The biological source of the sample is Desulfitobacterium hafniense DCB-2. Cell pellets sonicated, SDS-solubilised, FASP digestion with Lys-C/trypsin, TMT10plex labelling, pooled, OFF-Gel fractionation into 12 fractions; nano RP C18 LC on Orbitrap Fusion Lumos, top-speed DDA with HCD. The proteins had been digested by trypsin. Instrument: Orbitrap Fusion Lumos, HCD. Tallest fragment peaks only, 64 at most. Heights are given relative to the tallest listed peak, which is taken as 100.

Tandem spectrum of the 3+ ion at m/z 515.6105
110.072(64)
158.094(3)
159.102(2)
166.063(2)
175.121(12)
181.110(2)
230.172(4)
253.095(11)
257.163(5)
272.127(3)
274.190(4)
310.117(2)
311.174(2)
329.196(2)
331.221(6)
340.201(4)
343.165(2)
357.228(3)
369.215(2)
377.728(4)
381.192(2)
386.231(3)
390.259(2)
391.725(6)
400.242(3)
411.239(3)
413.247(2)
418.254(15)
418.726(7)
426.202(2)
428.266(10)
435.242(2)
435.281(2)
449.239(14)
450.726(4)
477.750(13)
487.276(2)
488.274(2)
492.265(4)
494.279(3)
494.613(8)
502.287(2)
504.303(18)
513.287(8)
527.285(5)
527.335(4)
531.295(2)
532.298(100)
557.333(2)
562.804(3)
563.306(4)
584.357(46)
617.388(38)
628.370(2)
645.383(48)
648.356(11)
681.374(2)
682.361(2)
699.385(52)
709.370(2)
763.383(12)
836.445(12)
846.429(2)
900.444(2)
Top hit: (tmt)-TSNIHDGVAM(ox)VR
Estimated confidence: 99%
Competing matches: none close
Modifications: a TMT 6/10/11-plex tag on the N-terminus and oxidation on M10
Molecular formula: C61[13C]4H110N19[15N]O21S
Mass error: +7.6 ppm
Intensity explained: 89%
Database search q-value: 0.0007
Protein's organism: Desulfitobacterium hafniense
Observed mass: 1543.810 Da
Order not fixed by the main ion series: none
Peaks accounted for:
m/z 110.07: imm(H)
m/z 158.09: y1-NH3
m/z 175.12: y1
m/z 230.17: cleaved tag
m/z 253.10: int HD
m/z 257.16: y2-NH3
m/z 272.13: int DGV
m/z 274.19: y2
m/z 310.12: int HDG
m/z 331.22: b1
m/z 343.17: int DGVA
m/z 357.23: y3-CH4SO
m/z 390.26: a2
m/z 391.73: b5++
m/z 400.24: b2-H2O
m/z 418.25: b2
m/z 418.73: y8-CH4SO++
m/z 428.27: y4-CH4SO
m/z 449.24: b6++
m/z 450.73: y8++
m/z 477.75: b7++
m/z 492.27: y4
m/z 494.28: precursor-CH4SO+++
m/z 504.30: a3
m/z 527.29: b8++
m/z 527.34: y5-CH4SO
m/z 532.30: b3
m/z 562.80: b9++
m/z 563.31: b9++ 13C
m/z 584.36: y6-CH4SO
m/z 617.39: a4
m/z 645.38: b4
m/z 648.36: y6
m/z 699.39: y7-CH4SO
m/z 763.38: y7
m/z 836.45: y8-CH4SO
m/z 900.44: y8